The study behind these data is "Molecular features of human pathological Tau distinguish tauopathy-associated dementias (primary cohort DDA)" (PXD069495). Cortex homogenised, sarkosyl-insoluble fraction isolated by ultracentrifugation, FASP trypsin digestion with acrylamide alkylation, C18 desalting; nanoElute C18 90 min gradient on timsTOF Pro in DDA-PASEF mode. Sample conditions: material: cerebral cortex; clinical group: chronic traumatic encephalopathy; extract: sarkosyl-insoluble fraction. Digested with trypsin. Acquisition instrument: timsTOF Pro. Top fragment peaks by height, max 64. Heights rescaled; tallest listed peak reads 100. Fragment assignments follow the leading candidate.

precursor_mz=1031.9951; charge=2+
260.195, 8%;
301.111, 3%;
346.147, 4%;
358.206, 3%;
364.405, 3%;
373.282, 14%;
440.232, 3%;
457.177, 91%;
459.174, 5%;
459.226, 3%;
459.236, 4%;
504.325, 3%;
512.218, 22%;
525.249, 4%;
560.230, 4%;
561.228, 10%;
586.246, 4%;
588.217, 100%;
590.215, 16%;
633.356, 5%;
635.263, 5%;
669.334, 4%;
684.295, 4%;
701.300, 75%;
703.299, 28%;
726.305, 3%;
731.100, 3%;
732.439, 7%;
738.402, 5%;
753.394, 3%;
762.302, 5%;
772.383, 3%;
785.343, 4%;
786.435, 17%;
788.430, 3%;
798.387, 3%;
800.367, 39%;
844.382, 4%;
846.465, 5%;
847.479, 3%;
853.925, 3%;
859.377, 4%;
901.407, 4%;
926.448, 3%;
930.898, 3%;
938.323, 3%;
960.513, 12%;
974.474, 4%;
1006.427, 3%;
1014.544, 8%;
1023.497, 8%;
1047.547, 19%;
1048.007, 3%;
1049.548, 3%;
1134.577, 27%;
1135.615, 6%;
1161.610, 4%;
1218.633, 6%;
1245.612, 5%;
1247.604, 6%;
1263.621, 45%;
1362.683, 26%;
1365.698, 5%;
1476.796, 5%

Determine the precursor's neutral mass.
From (m/z − 1.00728) × 2 we get 2061.976 Da.

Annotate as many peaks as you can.
- y2, 260.195
- y3, 373.282
- y4, 504.325
- y5, 633.356
- y6, 732.439
- y7, 846.465
- y8, 960.513
- y9, 1047.547
- y10, 1134.577
- y11, 1263.621
- y12, 1362.683
- y13^2, 738.402
- b4, 457.177
- b5, 588.217
- b6, 701.300
- b7, 800.367
- y11-H2O, 1245.612
- precursor-NH3^2, 1023.497
- internal VDML, 459.226

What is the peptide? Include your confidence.
[Gln->pyro-Glu]-QMVDMLVESSNNVEMILK
Conf.: 99%

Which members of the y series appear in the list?
y2, y3, y4, y5, y6, y7, y8, y9, y10, y11, y12 and y13.